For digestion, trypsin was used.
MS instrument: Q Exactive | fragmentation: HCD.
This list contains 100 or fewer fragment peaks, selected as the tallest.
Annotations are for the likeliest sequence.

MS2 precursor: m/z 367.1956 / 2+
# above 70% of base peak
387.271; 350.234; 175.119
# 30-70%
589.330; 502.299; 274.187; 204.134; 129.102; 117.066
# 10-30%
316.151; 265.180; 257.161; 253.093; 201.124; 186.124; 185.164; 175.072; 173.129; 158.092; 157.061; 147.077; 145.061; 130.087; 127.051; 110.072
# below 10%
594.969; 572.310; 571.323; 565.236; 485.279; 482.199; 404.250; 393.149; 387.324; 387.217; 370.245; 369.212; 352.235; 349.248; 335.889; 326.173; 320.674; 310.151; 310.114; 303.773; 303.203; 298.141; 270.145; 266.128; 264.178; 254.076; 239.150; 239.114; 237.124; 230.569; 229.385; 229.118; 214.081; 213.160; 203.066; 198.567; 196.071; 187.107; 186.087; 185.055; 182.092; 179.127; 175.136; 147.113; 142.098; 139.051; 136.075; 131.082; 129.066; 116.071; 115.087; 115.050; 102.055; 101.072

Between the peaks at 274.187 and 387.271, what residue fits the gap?
The interval measures 113.084 and matches leucine or isoleucine (L/I), residue mass 113.084.

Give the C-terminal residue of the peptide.
Residue: arginine (R).

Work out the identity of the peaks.
175.119	y1
274.187	y2
387.271	y3
502.299	y4
589.330	y5
145.061	b2
158.092	y1-NH3
257.161	y2-NH3
370.245	y3-NH3
571.323	y5-H2O
127.051	b2-H2O
214.081	b3-H2O
117.066	a2
147.077	int SS-CO
157.061	int SS-H2O
175.072	int SS
185.055	int SD-H2O
185.164	int LV-CO
201.124	int DL-CO
203.066	int SD
213.160	int LV
229.118	int DL
298.141	int SDL-H2O
316.151	int SDL

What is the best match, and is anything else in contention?
1. GSSDLVR: 98%

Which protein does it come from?
Delta-1-pyrroline-5-carboxylate synthase (P5CS, Q9VNW6), residues 545 to 551.

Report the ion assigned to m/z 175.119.
m/z 175.119 represents y1, namely the last residue (R), charge 1+.

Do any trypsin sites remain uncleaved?
No site was missed.